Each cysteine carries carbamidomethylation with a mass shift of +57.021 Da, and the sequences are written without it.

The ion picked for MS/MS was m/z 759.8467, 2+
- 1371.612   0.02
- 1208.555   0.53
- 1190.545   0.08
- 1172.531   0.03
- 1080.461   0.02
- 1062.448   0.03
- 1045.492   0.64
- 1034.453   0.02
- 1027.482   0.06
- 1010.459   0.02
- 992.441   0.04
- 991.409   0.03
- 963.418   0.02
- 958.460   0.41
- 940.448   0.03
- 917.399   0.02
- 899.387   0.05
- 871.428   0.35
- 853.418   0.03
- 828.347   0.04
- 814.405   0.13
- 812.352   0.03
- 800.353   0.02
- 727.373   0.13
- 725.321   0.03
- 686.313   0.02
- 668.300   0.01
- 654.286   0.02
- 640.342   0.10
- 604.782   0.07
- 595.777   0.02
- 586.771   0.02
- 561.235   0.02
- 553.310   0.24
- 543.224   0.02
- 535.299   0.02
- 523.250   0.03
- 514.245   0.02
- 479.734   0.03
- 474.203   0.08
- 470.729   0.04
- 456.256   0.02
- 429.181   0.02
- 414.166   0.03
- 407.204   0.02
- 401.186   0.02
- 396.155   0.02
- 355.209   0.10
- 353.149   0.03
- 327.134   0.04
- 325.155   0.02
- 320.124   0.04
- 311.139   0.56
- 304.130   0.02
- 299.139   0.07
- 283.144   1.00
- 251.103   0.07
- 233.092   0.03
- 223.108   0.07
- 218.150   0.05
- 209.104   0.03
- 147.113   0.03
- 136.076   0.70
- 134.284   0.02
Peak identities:
immonium Y 136.076
y1+ 147.113
int HA 209.104
y2+ 218.150
int YS-CO 223.108
int YS-H2O 233.092
int YS 251.103
a2+ 283.144
int YY-CO 299.139
b2+ 311.139
int YY 327.134
y3+ 355.209
int YYS-H2O 396.155
int PTHA 407.204
int YYS 414.166
y4+ 456.256
y10-H2O++ 470.729
b3+ 474.203
y10++ 479.734
y11-H2O++ 514.245
y11++ 523.250
y5-H2O+ 535.299
b4-H2O+ 543.224
y5+ 553.310
b4+ 561.235
y12-H2O++ 595.777
y12++ 604.782
y6+ 640.342
y13++ 686.313
y7+ 727.373
y8+ 814.405
y9-H2O+ 853.418
y9+ 871.428
y10-H2O+ 940.448
y10+ 958.460
y11-H2O+ 1027.482
y11+ 1045.492
y12-H2O+ 1190.545
y12+ 1208.555
y13+ 1371.612
Peptide candidates:
#1 FYYSSGSSSPTHAK 99%
Modifications: none | Monoisotopic mass: 1517.6787 Da | Share of listed intensity explained: 91% | Bond coverage: 13 of 13 | Protein: Claudin-11 (Cldn11, Q60771) | Protein positions: 190-203 | Precursor neutral mass: 1517.679 Da

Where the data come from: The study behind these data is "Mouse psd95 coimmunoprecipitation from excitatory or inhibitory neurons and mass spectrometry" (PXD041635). The sample originates from Mus musculus. The study identifies PSD95-associated proteins in excitatory versus inhibitory neurons of mouse brain. A Cre-dependent PSD95-GFP knock-in was expressed in CaMKII-positive excitatory or vGAT-positive inhibitory neurons, and PSD95 complexes were pulled down with a GFP nanobody for proteomic analysis. Experimental condition: genotype: PSD95-GFP knock-in, Cre in CaMKII excitatory neurons; neuron type: excitatory; extract: GFP nanobody pull-down of PSD95 complexes. Cleavage enzyme: trypsin. Instrument used: LTQ. Fragmentation used: HCD.